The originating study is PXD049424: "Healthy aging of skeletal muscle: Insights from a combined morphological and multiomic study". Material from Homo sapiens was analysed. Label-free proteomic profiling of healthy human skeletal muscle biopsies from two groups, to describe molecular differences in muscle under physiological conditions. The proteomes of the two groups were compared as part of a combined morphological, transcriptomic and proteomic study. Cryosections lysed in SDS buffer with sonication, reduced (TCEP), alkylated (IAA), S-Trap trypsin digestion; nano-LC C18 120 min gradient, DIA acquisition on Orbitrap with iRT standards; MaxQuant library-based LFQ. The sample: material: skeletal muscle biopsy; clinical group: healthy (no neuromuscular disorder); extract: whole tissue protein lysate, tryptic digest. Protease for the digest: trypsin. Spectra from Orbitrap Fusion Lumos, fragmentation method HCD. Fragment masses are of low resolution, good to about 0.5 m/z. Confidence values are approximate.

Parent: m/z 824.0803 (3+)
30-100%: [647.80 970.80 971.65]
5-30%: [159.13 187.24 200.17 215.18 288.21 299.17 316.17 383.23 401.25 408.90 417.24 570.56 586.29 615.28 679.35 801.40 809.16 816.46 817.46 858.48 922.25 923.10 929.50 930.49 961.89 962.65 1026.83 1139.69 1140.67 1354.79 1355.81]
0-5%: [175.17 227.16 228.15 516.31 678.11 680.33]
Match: LTWEPPEFDGGTPILHYVLER via the M+1 peak
Chance of being right: 0.50
Peak annotations: 175.17 -> y1, 417.24 -> y3, 516.31 -> y4, 679.35 -> y5, 816.46 -> y6, 929.50 -> y7, 1139.69 -> y9, 570.56 -> y9++, 1354.79 -> y12, 678.11 -> y12++, 809.16 -> y14++, 922.25 -> y16++, 970.80 -> y17++, 647.80 -> y17+++, 215.18 -> b2, 401.25 -> b3, 383.23 -> b3-H2O, 187.24 -> a2, 159.13 -> immonium W, 680.33 -> y5 13C, 817.46 -> y6 13C, 930.49 -> y7 13C, 1140.67 -> y9 13C, 1355.81 -> y12 13C